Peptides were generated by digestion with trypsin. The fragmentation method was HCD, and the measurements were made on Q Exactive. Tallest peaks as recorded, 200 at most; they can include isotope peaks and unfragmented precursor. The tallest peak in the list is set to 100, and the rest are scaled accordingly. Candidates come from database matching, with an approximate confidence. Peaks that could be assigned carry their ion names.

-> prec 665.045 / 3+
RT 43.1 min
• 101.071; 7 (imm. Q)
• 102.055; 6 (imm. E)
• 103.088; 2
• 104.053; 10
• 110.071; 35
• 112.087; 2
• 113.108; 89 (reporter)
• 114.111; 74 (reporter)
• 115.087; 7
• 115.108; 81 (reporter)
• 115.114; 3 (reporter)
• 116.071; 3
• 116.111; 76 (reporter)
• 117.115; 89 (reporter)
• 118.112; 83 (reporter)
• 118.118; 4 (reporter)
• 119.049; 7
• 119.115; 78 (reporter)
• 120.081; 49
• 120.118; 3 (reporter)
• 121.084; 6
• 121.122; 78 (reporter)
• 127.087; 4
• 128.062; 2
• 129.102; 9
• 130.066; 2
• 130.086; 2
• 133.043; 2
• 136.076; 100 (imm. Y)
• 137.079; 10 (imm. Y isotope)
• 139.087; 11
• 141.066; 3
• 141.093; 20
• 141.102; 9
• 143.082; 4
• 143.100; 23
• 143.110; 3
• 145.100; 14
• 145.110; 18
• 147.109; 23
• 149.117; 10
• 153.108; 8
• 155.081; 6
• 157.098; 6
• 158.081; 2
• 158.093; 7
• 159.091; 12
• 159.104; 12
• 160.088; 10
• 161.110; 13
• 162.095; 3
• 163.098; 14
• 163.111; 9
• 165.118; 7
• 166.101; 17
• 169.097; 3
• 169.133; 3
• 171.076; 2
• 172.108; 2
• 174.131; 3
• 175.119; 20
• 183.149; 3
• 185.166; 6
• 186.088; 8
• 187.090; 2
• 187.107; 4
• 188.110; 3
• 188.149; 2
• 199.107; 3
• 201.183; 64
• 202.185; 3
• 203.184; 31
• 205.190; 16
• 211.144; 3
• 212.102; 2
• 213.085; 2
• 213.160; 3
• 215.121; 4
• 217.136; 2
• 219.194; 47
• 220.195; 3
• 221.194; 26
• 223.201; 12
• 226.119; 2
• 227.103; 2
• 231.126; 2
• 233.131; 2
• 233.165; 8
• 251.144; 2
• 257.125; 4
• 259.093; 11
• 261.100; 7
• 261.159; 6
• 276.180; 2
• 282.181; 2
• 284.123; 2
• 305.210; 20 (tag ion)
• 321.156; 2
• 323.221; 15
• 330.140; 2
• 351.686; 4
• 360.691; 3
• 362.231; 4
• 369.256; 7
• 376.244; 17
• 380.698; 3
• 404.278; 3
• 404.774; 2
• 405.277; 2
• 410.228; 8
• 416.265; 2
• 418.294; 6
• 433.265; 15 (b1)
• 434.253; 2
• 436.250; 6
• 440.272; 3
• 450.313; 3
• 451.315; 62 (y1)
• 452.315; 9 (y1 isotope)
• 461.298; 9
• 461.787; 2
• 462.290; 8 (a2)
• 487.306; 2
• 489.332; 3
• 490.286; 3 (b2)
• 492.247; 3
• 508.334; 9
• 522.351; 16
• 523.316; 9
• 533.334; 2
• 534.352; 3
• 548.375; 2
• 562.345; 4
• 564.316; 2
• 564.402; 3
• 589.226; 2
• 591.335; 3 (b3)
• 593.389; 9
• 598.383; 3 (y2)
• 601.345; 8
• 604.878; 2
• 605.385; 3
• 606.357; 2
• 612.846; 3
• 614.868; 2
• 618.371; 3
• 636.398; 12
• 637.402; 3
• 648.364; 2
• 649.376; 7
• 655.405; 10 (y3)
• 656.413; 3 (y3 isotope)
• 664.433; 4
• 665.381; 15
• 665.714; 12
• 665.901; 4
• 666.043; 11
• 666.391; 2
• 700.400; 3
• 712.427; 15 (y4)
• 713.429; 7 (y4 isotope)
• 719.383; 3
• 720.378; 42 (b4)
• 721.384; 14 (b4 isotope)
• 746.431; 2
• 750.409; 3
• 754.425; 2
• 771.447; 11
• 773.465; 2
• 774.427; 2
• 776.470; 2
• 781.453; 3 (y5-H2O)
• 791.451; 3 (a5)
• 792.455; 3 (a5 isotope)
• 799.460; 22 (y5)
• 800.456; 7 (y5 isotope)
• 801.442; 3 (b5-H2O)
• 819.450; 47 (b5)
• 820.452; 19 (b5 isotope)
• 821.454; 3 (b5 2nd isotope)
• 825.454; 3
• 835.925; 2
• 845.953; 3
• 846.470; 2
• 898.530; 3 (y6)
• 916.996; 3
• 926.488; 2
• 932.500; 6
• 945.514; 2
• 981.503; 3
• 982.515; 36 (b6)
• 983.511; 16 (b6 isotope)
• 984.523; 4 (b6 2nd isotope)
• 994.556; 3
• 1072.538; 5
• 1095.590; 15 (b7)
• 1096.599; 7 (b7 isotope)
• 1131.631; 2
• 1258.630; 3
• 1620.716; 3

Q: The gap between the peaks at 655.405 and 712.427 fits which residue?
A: Measured gap 57.022 versus residue mass 57.021: a match to glycine (G).

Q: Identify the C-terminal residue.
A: That is lysine (K).

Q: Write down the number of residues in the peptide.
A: Length: 13 residues.

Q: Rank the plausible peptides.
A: [+304.2054]-QGTEVYLVSGGFK[+304.2054]
How sure: 0.99
Alternatives: none

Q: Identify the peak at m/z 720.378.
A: m/z 720.378 is due to b4, that is, the first 4 residues (QGTE), charge 1+.

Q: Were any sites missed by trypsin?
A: None.